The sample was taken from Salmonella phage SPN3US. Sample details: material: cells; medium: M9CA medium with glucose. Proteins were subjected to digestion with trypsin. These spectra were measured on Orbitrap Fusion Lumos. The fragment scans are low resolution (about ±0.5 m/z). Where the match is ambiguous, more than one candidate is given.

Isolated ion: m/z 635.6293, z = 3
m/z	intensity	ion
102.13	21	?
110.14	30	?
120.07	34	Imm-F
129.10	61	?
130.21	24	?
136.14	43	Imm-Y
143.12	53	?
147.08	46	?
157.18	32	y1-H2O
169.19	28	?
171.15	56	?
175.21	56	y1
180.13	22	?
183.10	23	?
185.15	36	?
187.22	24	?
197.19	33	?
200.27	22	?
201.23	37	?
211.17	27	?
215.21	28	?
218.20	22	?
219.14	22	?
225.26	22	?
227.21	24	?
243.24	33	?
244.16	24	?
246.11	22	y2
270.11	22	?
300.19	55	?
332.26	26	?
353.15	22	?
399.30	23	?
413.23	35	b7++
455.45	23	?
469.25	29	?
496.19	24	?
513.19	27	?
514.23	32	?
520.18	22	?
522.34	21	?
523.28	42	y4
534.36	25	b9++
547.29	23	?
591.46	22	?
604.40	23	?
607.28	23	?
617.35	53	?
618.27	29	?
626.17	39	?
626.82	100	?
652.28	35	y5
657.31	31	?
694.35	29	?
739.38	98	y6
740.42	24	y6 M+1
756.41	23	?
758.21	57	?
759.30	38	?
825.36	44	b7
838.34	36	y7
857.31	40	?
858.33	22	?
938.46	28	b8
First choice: M[Oxidation]SEKGEFLEVSEYNAR
ID confidence: 99%
Next best: none
Modified residues: oxidation on M1 | Elemental formula: C81H125N21O30S | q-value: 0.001 | Observed mass: 1903.866 Da | Order taken from the database: M1-F7, Y13-N14